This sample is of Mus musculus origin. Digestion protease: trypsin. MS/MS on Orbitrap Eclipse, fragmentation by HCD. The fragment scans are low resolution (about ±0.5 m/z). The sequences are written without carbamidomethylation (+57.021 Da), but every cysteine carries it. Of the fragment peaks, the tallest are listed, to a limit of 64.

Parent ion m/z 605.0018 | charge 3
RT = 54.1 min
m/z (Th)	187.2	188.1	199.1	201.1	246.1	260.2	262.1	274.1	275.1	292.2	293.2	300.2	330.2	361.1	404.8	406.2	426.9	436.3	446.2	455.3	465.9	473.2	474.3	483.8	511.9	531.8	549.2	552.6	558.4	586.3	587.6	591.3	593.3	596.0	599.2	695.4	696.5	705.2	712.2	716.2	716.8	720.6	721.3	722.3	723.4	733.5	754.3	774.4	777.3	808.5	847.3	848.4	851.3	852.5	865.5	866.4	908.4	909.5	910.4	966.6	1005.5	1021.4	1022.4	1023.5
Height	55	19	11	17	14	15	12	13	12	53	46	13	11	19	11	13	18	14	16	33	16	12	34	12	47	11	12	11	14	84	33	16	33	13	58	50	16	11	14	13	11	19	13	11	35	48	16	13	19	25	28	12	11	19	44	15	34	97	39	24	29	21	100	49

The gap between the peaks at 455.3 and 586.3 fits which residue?
Observed difference: 131.0. Matching residue: methionine (M). Residue mass: 131.0.

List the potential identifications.
RAGGLMFNTGIGQHILK
Match confidence: 0.99
Lower-ranked matches: none

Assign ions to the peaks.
{"y(3) 2+": 187.2, "y(2)": 260.2, "y(7) 2+": 404.8, "b(5)": 455.3, "b(9)-H2O 2+": 465.9, "y(9) 2+": 483.8, "a(6)": 558.4, "b(6)": 586.3, "precursor-H2O 3+": 599.2, "y(6)": 695.4, "y(6) iso1": 696.5, "b(14) 2+": 721.3, "b(7)": 733.5, "y(7)": 808.5, "y(8)": 865.5, "y(8) iso1": 866.4, "y(9)": 966.6, "b(10)": 1005.5}

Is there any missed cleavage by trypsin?
Cleavage was missed after R1, for a total of 1.

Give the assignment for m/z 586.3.
m/z 586.3 is identified as b(6), representing the first 6 residues (RAGGLM), charge 1+.